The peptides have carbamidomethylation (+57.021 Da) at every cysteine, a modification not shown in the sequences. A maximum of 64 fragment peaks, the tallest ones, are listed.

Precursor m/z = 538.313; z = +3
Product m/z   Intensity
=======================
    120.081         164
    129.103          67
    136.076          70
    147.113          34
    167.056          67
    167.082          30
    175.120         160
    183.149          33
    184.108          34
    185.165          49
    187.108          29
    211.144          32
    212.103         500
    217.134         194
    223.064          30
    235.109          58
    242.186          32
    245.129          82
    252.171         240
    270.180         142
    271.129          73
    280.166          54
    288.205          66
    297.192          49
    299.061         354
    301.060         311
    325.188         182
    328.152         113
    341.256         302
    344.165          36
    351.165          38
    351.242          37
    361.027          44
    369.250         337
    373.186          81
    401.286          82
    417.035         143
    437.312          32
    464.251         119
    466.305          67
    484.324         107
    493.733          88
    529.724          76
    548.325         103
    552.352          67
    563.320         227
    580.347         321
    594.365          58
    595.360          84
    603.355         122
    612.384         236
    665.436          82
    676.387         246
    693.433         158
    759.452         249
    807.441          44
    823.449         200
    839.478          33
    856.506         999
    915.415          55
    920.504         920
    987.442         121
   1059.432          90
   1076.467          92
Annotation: 175.120 -> y1 +R; 288.205 -> y2 +L; 401.286 -> y3 +L; 548.325 -> y4 +M[+15.9949]; 676.387 -> y5 +Q; 823.449 -> y6 +F; 920.504 -> y7 +P; 270.180 -> b2 +[+27.9949]-KL; 369.250 -> b3 +V; 466.305 -> b4 +P; 580.347 -> b5 +N; 693.433 -> b6 +I; 484.324 -> y4-CH4SO; 612.384 -> y5-CH4SO; 759.452 -> y6-CH4SO; 856.506 -> y7-CH4SO; 252.171 -> b2-H2O; 351.242 -> b3-H2O; 563.320 -> b5-NH3; 129.103 -> a1; 242.186 -> a2; 341.256 -> a3; 552.352 -> a5; 665.436 -> a6; 183.149 -> internal-IP-CO; 184.108 -> internal-PN-CO; 211.144 -> internal-IP; 212.103 -> internal-PN; 217.134 -> internal-PF-CO; 245.129 -> internal-PF; 325.188 -> internal-PNI; 373.186 -> internal-PFQ; 120.081 -> immonium F
What it could be:
1. [+27.9949]-KLVPNIPFQM[+15.9949]LLR (low)
Precursor neutral mass: 1611.917 Da

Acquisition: Sample origin: Sordaria macrospora. Sample conditions: material: mycelium; medium: Sordaria Westergaard's medium with 50 nM biotin and 40 mg/L arginine; time: 4 days growth; treatment: biotin boost 10 µM, 30 min; extract: biotin affinity purification (Strep-Tactin). Cleaved with trypsin. Note that the instrument was Q Exactive HF. Processing: isotope clusters collapsed and converted to charge 1; other peaks left as measured.